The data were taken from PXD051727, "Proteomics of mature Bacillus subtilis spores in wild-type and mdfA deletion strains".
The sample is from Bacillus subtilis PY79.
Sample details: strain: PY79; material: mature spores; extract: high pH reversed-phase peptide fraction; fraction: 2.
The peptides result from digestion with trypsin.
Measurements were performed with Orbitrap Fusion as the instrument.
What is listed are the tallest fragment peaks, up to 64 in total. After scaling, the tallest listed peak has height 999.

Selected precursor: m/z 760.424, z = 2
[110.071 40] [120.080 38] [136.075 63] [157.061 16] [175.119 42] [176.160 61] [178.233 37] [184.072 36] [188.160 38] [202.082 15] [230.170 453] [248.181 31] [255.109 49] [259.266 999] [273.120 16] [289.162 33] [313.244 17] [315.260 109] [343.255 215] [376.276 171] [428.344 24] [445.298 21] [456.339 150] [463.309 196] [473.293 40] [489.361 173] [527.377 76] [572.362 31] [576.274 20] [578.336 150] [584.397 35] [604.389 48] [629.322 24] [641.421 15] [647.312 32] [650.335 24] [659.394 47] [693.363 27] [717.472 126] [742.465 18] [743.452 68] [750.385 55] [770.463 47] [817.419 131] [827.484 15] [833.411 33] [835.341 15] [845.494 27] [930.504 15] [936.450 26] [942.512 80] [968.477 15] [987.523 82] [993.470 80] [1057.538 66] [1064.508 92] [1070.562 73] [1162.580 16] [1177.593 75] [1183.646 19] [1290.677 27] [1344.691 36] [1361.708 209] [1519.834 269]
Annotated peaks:
mz,ion
376.276,y(1) +K[+229.1629]
463.309,y(2) +S
578.336,y(3) +D
693.363,y(4) +D
750.385,y(5) +G
936.450,y(7) +GE
993.470,y(8) +G
1064.508,y(9) +A
1177.593,y(10) +L
343.255,b(1) +[+229.1629]-L
456.339,b(2) +L
527.377,b(3) +A
584.397,b(4) +G
641.421,b(5) +G
770.463,b(6) +E
827.484,b(7) +G
942.512,b(8) +D
1057.538,b(9) +D
445.298,y(2)-H2O
315.260,a(1)
428.344,a(2)
742.465,a(6)
1519.834,prec
230.170,intact tag
Peptide matches:
1. [+229.1629]-LLAGGEGDDSK[+229.1629], 99%
Calculated monoisotopic mass: 1518.8295 Da
Cleavages seen: 10 of 10
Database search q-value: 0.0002
Organism: Bacillus subtilis
Residues the ladder does not order: none